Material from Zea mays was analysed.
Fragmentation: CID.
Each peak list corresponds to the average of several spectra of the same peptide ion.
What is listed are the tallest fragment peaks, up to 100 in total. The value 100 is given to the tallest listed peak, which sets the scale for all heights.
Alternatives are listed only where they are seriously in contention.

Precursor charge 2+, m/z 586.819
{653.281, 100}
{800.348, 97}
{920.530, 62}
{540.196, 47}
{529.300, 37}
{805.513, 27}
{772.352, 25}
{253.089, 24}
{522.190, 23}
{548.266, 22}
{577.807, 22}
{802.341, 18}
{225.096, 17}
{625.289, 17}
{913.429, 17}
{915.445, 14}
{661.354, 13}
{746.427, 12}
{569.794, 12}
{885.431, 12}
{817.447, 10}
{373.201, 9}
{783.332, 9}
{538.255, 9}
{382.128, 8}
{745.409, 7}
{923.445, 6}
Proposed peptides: {"DHDTALFILK": "very high, 99%"}
Theoretical neutral mass: 1171.6237 Da; Cleavages seen: 7 of 9
What each peak is:
mz,ion
225.096,a2
253.089,b2
522.190,b5-H2O
529.300,y9++
540.196,b5
577.807,p-H2O++
625.289,a6
653.281,b6
772.352,a7
800.348,b7
805.513,y7
885.431,a8
913.429,b8
920.530,y8